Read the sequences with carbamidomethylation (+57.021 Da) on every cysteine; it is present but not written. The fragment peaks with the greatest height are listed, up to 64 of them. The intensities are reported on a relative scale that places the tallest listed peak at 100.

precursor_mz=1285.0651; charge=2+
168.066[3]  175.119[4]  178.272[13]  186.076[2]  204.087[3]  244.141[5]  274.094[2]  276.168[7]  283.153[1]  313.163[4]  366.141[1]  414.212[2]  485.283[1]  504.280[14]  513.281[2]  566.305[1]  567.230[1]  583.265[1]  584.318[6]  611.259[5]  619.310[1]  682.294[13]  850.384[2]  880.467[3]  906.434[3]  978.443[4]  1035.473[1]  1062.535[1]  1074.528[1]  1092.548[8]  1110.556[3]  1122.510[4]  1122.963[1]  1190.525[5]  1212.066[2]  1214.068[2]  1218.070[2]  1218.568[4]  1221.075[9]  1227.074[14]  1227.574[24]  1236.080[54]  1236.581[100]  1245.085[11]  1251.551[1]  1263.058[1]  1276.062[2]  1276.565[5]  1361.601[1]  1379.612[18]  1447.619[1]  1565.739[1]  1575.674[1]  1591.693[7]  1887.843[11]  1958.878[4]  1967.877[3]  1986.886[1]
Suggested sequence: RSS[Phospho]TVAPAQPDGAESEWTDVETR [more likely than not] / RS[Phospho]STVAPAQPDGAESEWTDVETR [less likely] / RSST[Phospho]VAPAQPDGAESEWTDVETR [less likely]
These differ only in where the modification sits.
Measured neutral mass: 2568.116 Da
Peak identities (top candidate):
- 175.119: y1
- 276.168: y2
- 504.280: y4
- 619.310: y5
- 906.434: y7
- 1035.473: y8
- 1122.510: y9
- 1251.551: y10
- 1379.612: y12
- 1591.693: y14
- 1887.843: y17
- 1958.878: y18
- 244.141: b2
- 611.259: b5
- 682.294: b6
- 850.384: b8
- 978.443: b9
- 1190.525: b11
- 1447.619: b14
- 1361.601: y12-H2O
- 313.163: b3-H3PO4
- 414.212: b4-H3PO4
- 513.281: b5-H3PO4
- 584.318: b6-H3PO4
- 880.467: b9-H3PO4
- 1092.548: b11-H3PO4
- 1967.877: b19-H3PO4
- 583.265: a5
- 1236.080: precursor-H3PO4(2+)
- 1276.062: precursor-H2O(2+)
- 1276.565: precursor-NH3(2+)
- 1236.581: precursor-H3PO4(2+) iso1

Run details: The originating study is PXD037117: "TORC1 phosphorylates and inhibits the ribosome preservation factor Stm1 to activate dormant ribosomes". The study's record names Saccharomyces cerevisiae and Homo sapiens. Sample conditions: extract: phosphopeptides (Fe(III)-IMAC enrichment). The data come from Orbitrap Fusion Lumos.